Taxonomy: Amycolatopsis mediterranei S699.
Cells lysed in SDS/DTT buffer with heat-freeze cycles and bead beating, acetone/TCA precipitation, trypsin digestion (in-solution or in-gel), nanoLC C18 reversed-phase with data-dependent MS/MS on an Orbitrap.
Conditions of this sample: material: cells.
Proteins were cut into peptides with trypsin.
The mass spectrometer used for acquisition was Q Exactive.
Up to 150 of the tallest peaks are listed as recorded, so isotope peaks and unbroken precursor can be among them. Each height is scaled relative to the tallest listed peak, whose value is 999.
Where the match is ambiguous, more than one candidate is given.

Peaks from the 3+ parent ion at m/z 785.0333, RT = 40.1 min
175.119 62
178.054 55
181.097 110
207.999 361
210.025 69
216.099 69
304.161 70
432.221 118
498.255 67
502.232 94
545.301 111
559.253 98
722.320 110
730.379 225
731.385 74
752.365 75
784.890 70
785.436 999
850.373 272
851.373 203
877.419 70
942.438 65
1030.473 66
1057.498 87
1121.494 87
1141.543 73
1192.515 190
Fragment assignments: 175.12 [y1] | 304.16 [y2] | 432.22 [y3] | 545.30 [y4] | 730.38 [y6] | 877.42 [y7] | 1121.49 [y9] | 1192.52 [y10] | 752.37 [y13++] | 502.23 [b5] | 559.25 [b6] | 722.32 [b7] | 850.37 [b8] | 181.10 [b2-CH4SO] | 1030.47 [b10-H2O] | 498.26 [int PTLAD] | 731.39 [y6 M+1] | 851.37 [b8 M+1]
Match: M(ox)PSAVGYQPTLADEM(ox)GQLQER (99%)
PTMs: oxidation on M1 and oxidation on M15; Monoisotopic mass: 2352.0726 Da; Mass error: +2.3 ppm; Matched intensity: 53%; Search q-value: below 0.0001; Organism: Amycolatopsis mediterranei; Neutral mass: 2352.078 Da